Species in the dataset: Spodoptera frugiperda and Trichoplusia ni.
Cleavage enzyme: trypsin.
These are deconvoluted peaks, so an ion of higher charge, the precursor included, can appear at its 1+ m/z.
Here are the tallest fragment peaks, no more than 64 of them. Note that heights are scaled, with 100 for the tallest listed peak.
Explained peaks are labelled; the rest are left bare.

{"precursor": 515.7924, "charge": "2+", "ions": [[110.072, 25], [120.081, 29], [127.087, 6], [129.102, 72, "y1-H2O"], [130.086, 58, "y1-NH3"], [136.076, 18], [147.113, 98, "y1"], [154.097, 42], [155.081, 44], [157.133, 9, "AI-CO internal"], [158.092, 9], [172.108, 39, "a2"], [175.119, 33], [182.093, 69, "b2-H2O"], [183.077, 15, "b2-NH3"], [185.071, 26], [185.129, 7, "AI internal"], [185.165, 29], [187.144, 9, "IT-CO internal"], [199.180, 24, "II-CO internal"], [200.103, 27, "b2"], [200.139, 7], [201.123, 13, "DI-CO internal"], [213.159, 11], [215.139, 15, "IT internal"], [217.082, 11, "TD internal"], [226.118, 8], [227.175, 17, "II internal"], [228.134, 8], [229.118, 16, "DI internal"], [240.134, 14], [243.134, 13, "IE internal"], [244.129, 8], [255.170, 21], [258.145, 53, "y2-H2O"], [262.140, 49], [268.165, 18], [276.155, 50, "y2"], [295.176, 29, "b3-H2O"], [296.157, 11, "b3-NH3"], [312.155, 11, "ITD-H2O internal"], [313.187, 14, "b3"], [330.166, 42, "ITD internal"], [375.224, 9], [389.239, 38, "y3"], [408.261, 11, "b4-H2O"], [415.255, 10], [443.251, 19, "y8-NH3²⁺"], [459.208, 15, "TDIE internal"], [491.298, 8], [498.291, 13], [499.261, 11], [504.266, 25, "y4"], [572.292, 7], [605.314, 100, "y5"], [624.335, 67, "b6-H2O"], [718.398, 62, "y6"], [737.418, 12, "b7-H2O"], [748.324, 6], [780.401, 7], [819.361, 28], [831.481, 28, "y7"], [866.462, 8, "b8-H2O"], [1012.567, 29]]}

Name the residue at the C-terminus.
K, lysine.

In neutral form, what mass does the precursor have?
Applying (m/z − 1.00728) × 2 yields 1029.570 Da.

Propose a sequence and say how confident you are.
QAIITDIEK 0.99